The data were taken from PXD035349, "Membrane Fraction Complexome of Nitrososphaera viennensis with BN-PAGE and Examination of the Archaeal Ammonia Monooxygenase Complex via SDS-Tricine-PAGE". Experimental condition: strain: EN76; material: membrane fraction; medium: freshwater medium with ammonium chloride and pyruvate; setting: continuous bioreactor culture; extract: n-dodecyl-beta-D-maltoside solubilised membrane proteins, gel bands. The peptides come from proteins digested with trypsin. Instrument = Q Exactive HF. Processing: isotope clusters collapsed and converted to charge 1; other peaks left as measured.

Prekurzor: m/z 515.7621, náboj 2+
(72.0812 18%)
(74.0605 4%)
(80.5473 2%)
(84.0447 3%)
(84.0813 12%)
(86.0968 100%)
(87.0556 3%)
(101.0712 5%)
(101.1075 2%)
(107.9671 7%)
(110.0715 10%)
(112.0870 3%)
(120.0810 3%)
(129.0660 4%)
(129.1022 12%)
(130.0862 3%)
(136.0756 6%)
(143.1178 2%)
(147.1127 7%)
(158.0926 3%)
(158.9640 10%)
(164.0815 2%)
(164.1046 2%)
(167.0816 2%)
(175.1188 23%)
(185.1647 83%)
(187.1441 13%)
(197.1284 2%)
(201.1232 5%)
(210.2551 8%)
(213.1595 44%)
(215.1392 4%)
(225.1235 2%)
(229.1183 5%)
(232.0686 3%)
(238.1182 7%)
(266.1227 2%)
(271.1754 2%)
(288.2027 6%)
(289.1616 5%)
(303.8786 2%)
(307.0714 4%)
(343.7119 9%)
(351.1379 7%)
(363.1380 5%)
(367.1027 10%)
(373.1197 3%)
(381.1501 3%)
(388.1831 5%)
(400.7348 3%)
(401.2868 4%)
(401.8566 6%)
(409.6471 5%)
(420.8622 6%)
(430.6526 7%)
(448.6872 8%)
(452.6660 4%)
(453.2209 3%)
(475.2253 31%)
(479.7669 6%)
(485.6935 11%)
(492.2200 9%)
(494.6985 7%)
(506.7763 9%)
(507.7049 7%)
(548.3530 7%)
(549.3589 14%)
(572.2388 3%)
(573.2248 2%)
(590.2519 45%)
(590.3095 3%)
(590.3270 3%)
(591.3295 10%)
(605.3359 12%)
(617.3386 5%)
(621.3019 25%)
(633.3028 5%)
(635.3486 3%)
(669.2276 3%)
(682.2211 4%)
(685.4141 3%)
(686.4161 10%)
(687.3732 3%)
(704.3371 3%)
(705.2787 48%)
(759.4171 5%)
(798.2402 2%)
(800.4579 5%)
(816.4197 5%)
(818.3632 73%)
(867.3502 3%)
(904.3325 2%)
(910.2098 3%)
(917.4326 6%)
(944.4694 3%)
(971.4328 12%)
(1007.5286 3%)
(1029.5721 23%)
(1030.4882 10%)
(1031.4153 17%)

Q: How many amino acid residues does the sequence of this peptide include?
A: 9 residues long.

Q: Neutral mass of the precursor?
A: In daltons, 1029.510, from (m/z − 1.00728) × 2.

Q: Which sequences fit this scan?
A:
* IVIDN(deam)GENR (confident)

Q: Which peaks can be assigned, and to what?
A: 72.08 (immonium V) | 84.04 (immonium E-18) | 86.10 (immonium L/I) | 87.06 (immonium N) | 112.09 (immonium R-17) | 158.09 (y1-17) | 175.12 (y1) | 185.16 (a2) | 201.12 (internal-ID-28) | 213.16 (b2) | 229.12 (internal-ID) | 238.12 (y4^2) | 289.16 (y2) | 475.23 (y4) | 572.24 (y5-18) | 573.22 (y5-17) | 590.25 (y5) | 705.28 (y6) | 818.36 (y7) | 917.43 (y8)

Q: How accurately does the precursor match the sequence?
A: From the calculated m/z, 515.7618, an error of +0.5 ppm follows.

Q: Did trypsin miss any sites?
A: Missed sites: 0.

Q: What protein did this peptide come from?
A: Blue (type 1) copper domain-containing protein (NVIE_025630, A0A060HMW5), residues 319 to 327.

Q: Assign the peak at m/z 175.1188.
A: At m/z 175.1188: y1, corresponding to the last residue (R), charge 1+.